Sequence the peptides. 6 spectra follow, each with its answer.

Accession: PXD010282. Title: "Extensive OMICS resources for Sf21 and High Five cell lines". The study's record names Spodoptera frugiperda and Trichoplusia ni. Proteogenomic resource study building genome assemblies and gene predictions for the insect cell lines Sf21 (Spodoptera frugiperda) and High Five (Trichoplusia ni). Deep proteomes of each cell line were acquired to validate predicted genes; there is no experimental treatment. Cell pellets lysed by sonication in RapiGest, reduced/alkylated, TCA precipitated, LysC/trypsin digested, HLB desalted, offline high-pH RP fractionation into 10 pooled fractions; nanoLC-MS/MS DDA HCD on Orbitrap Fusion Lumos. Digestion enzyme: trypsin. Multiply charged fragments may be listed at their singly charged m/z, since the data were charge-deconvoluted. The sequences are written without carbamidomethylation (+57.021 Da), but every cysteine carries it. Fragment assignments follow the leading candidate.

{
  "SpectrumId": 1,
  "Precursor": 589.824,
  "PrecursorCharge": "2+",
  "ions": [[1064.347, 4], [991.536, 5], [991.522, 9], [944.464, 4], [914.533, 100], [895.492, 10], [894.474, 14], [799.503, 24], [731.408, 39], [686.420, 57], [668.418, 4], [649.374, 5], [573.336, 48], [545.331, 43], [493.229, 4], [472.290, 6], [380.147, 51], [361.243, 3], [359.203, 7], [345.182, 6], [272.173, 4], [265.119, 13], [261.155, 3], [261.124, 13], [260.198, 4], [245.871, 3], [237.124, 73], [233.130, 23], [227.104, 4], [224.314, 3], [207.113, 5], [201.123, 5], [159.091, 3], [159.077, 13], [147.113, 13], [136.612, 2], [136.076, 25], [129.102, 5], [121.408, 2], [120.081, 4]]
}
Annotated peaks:
272.173	y2 +PR
359.203	y3 +S
472.290	y4 +I
573.336	y5 +T
686.420	y6 +L
799.503	y7 +I
914.533	y8 +D
265.119	b2 +TY
380.147	b3 +D
493.229	b4 +I
668.418	y6-H2O
237.124	a2
201.123	int IS
136.076	Y immonium
Ranking:
* TYDILTISPR (confidence 99%)

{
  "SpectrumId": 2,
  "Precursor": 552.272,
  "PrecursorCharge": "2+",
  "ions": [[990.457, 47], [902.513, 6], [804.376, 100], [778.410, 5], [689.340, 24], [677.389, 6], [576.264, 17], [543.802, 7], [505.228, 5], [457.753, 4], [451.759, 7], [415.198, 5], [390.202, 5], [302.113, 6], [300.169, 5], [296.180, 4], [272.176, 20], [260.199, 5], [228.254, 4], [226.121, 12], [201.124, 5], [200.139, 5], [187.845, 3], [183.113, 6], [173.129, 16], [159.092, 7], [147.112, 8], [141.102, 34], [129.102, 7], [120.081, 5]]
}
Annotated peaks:
147.112	y1 +K
390.202	y3 +QD
505.228	y4 +D
576.264	y5 +A
689.340	y6 +L
804.376	y7 +D
990.457	y8 +W
300.169	b2 +IW
415.198	b3 +D
129.102	y1-H2O
272.176	a2
302.113	int WD
159.092	W immonium
Ranking:
* IWDLADQDK (confidence 99%)

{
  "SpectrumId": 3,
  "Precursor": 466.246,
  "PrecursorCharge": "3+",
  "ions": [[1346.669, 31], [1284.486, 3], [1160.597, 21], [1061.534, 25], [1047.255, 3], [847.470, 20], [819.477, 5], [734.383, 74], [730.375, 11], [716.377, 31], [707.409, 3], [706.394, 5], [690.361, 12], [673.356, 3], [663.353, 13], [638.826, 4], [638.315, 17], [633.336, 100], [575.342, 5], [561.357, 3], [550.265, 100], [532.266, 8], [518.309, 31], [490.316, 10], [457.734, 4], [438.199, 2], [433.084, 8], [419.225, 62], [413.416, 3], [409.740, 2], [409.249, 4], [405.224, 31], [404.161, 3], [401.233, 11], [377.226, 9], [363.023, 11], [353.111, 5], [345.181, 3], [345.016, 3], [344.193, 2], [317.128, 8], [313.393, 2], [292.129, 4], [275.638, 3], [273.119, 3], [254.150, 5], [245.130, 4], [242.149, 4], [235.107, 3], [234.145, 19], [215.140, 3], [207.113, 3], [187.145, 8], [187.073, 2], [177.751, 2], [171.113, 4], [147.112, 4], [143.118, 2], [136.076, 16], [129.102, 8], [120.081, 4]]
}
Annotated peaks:
147.112	y1 +K
234.145	y2 +S
419.225	y4 +GQ
550.265	y5 +M
275.638	y5²⁺
663.353	y6 +L
405.224	b3 +RTF
518.309	b4 +L
633.336	b5 +D
734.383	b6 +T
847.470	b7 +L
129.102	y1-H2O
344.193	y3-H2O
345.181	y3-NH3
716.377	b6-H2O
377.226	a3
490.316	a4
706.394	a6
819.477	a7
187.145	int TL-CO
215.140	int TL
245.130	int LM
273.119	int GQS
317.128	int MGQ
404.161	int MGQS
120.081	F immonium
Ranking:
* RTFLDTLMGQSK (confidence 99%)

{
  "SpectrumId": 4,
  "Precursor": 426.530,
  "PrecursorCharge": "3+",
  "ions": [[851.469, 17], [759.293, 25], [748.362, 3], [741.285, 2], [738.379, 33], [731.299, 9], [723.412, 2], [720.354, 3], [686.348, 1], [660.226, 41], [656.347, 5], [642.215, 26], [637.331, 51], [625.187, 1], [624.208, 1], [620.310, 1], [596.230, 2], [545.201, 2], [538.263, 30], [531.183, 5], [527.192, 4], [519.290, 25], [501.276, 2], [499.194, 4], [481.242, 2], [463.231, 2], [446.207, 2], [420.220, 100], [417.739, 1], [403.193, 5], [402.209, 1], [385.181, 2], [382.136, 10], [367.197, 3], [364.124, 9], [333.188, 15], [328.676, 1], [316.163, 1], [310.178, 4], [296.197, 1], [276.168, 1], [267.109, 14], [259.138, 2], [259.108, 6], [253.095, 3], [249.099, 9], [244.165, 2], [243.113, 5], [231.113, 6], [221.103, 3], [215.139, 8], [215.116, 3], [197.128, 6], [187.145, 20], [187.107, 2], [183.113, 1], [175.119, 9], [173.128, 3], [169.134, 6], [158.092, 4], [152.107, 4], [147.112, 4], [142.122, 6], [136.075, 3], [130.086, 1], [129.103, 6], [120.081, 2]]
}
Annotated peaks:
175.119	y1 +R
276.168	y2 +T
333.188	y3 +G
420.220	y4 +S
519.290	y5 +V
367.197	y7²⁺ +DV
267.109	b2 +EH
382.136	b3 +D
545.201	b4 +Y
660.226	b5 +D
759.293	b6 +V
158.092	y1-NH3
259.138	y2-NH3
316.163	y3-NH3
402.209	y4-H2O
403.193	y4-NH3
501.276	y5-H2O
249.099	b2-H2O
364.124	b3-H2O
527.192	b4-H2O
642.215	b5-H2O
741.285	b6-H2O
731.299	a6
187.107	int VS
253.095	int HD
531.183	int HDYD
136.075	Y immonium
Ranking:
* EHDYDVVSGTR (confidence 99%)

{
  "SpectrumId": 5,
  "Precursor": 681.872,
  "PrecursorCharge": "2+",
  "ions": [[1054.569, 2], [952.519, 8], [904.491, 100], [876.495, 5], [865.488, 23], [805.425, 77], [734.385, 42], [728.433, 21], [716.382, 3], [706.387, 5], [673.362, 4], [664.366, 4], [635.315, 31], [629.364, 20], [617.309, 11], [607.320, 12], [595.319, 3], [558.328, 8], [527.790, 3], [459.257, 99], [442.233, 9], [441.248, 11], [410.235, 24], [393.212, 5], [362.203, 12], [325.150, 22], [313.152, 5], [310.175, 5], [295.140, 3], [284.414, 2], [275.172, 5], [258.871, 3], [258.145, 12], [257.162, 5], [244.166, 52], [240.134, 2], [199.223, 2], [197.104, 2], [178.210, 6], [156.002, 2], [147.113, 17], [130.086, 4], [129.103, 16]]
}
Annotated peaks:
147.113	y1 +K
275.172	y2 +Q
362.203	y3 +S
459.257	y4 +P
558.328	y5 +V
629.364	y6 +A
728.433	y7 +V
865.488	y8 +H
952.519	y9 +S
310.175	b3 +[Gln->pyro-Glu]-QVV
635.315	b6 +TSH
734.385	b7 +V
805.425	b8 +A
904.491	b9 +V
129.103	y1-H2O
130.086	y1-NH3
257.162	y2-H2O
258.145	y2-NH3
441.248	y4-H2O
442.233	y4-NH3
393.212	b4-H2O
617.309	b6-H2O
716.382	b7-H2O
607.320	a6
706.387	a7
876.495	a9
673.362	parent-NH3²⁺
295.140	int PSQ-H2O
313.152	int PSQ
Ranking:
* [Gln->pyro-Glu]-QVVTSHVAVPSQK (confidence 99%)

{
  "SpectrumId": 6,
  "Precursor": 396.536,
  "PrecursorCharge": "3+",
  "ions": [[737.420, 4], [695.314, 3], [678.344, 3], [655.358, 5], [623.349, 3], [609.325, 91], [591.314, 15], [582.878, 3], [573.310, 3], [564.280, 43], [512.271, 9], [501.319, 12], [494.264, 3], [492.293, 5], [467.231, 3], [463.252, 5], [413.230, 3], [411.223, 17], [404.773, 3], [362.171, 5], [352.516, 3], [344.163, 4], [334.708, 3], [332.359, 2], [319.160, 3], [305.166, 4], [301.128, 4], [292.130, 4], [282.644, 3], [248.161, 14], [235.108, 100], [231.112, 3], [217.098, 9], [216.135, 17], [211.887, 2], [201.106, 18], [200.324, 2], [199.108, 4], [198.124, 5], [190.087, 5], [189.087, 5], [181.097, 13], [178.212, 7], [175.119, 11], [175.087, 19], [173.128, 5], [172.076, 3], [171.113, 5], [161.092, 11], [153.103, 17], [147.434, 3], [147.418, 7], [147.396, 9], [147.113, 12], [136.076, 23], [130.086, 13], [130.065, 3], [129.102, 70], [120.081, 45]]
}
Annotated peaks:
147.113	y1 +K
248.161	y2 +T
411.223	y3 +Y
512.271	y4 +T
609.325	y5 +P
305.166	y5²⁺
737.420	y6 +K
463.252	y8²⁺ +TS
129.102	y1-H2O
130.086	y1-NH3
494.264	y4-H2O
591.314	y5-H2O
235.108	a2
161.092	int TS-CO
171.113	int PT-CO
181.097	int PT-H2O
189.087	int TS
198.124	int SK-H2O
199.108	int PT
216.135	int SK
344.163	int PTY-H2O
362.171	int PTY
120.081	F immonium
136.076	Y immonium
Ranking:
* DFTSKPTYTK (confidence 99%)